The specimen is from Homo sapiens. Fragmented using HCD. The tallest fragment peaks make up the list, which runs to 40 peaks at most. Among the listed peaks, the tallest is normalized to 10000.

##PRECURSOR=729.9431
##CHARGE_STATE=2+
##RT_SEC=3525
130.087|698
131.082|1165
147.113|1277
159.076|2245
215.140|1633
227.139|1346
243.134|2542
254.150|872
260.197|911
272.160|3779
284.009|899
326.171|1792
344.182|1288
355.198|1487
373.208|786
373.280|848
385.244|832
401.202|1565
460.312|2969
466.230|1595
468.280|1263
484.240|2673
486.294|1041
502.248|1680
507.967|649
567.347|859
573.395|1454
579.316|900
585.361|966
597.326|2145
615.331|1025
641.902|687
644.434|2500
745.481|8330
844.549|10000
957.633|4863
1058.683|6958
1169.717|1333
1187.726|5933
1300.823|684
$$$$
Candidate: SAIETLVTAISLIK
Estimated probability: 99%
Calculated mass: 1457.8705 Da
Mass error: +0.8 ppm
Explained intensity: 88%
Bonds covered: 12 of 13
Taxon: Homo sapiens
Neutral mass: 1457.872 Da
Residues the ladder does not order: S1-A2
Marked peaks:
- y1-NH3, 130.087
- a2, 131.082
- y1, 147.113
- b2, 159.076
- TL internal, 215.140
- IE internal, 243.134
- b3-H2O, 254.150
- y2, 260.197
- b3, 272.160
- IET-H2O internal, 326.171
- IET internal, 344.182
- a4, 373.208
- y3, 373.280
- LVTA internal, 385.244
- b4, 401.202
- y4, 460.312
- b5-H2O, 484.240
- b5, 502.248
- y5, 573.395
- y11-H2O++, 585.361
- b6-H2O, 597.326
- b6, 615.331
- y12-H2O++, 641.902
- y6, 644.434
- y7, 745.481
- y8, 844.549
- y9, 957.633
- y10, 1058.683
- y11-H2O, 1169.717
- y11, 1187.726